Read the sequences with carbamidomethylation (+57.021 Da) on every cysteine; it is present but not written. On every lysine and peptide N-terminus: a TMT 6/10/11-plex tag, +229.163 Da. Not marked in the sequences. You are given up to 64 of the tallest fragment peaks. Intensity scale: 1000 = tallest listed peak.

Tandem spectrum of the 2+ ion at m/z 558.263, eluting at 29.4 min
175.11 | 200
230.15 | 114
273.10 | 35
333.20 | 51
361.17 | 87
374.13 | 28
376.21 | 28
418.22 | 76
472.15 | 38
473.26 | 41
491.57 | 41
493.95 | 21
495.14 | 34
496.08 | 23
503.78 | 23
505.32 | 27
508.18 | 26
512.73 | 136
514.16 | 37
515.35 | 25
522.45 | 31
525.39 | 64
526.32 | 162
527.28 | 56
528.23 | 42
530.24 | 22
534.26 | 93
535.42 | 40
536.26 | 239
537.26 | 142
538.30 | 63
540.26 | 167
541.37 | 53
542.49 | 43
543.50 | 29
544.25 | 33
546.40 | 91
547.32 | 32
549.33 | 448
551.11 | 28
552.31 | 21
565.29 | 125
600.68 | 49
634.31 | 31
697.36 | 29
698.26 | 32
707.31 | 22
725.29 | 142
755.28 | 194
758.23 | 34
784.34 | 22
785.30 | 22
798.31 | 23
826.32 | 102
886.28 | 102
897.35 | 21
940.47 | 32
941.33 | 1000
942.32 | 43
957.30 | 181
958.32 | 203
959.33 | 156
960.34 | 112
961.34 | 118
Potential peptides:
1. MGFCTDR - almost certain
Molecular formula: C43[13C]4H75N12[15N]O14S2
Calculated mass: 1114.5102 Da
Neutral mass: 1114.511 Da
Residues the ladder does not order: none
Ions assigned:
175.11 | 200 y1+
230.15 | 114 none
273.10 | 35 y2-NH3+
333.20 | 51 a1+
361.17 | 87 b1+
374.13 | 28 y3-NH3+
376.21 | 28 none
418.22 | 76 b2+
472.15 | 38 none
473.26 | 41 none
491.57 | 41 none
493.95 | 21 none
495.14 | 34 none
496.08 | 23 none
503.78 | 23 none
505.32 | 27 none
508.18 | 26 none
512.73 | 136 none
514.16 | 37 none
515.35 | 25 none
522.45 | 31 none
525.39 | 64 none
526.32 | 162 none
527.28 | 56 none
528.23 | 42 none
530.24 | 22 none
534.26 | 93 y4-NH3+
535.42 | 40 y4-NH3+ isotope
536.26 | 239 none
537.26 | 142 none
538.30 | 63 none
540.26 | 167 none
541.37 | 53 none
542.49 | 43 none
543.50 | 29 none
544.25 | 33 none
546.40 | 91 none
547.32 | 32 none
549.33 | 448 p-H2O++
551.11 | 28 y4+
552.31 | 21 none
565.29 | 125 b3+
600.68 | 49 none
634.31 | 31 none
697.36 | 29 none
698.26 | 32 y5+
707.31 | 22 b4-H2O+
725.29 | 142 b4+
755.28 | 194 y6+
758.23 | 34 none
784.34 | 22 none
785.30 | 22 none
798.31 | 23 a5+
826.32 | 102 b5+
886.28 | 102 none
897.35 | 21 none
940.47 | 32 none
941.33 | 1000 b6+
942.32 | 43 b6+ isotope
957.30 | 181 none
958.32 | 203 none
959.33 | 156 none
960.34 | 112 none
961.34 | 118 none

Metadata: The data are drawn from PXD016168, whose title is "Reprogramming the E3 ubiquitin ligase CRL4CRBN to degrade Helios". The analysed material came from Homo sapiens. Recorded for this sample: run type: fraction series; strain: Jurkat; material: cells; health: T-cell acute lymphoblastic leukemia cell line; time: 4 hours; tmt channels: vehicle (DMSO) x3, ALV1 1 µM, ALV2 1 µM; fraction: 1. Proteins were cut into peptides with trypsin. Setup: Orbitrap Fusion Lumos, CID. Fragment m/z values are accurate only to about 0.5.